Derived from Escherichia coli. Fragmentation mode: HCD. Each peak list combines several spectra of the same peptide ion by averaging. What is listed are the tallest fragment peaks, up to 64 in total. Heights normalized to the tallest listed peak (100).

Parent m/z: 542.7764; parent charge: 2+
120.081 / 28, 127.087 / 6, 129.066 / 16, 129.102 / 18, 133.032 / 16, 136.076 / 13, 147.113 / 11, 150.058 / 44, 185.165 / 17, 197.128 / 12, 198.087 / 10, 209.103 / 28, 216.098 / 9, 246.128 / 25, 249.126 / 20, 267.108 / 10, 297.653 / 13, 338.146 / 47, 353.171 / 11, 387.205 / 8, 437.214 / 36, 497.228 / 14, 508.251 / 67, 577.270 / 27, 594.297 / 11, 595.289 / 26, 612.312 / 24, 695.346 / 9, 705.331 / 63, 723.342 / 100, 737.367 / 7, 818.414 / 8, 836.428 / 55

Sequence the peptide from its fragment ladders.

The neutral mass of the precursor (m/z 542.7764, 2+) is 1083.538 Da.

For the b series, read from the N-terminus and start from a proton (1.007):
b2 209.103: +208.096 = maybe A + H; order not shown
b3 338.146: +129.043 = E
b4 437.214: +99.068 = V
b5 508.251: +71.037 = A
b6 595.289: +87.038 = S
b7 723.342: +128.053 = Q
b8 836.428: +113.086 = L/I
From the last b ion to the whole peptide (MH+, less water): 230.11 = maybe E + T, or M + V; order not shown

So far the sequence reads [208.096 Da]EVASQL[230.11 Da], with masses in place of the unread parts. Read L as L or I.

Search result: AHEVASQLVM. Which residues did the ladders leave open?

AH accounts for the 208.096 gap (calc. 208.096).
VM accounts for the 230.11 gap (calc. 230.109).
Its calculated mass is 1083.538 Da, and the precursor gives 1083.538.

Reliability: firm
Assigned peaks: y1 150.06, y2 249.13, b2 209.10, b3 338.15, b4 437.21, b5 508.25, b6 595.29, b7 723.34, b8 836.43, b6-18 577.27, b7-18 705.33, b7-18^2 353.17, b8-18 818.41, a7 695.35, internal-SQ-18 198.09, internal-SQ 216.10, internal-HE 267.11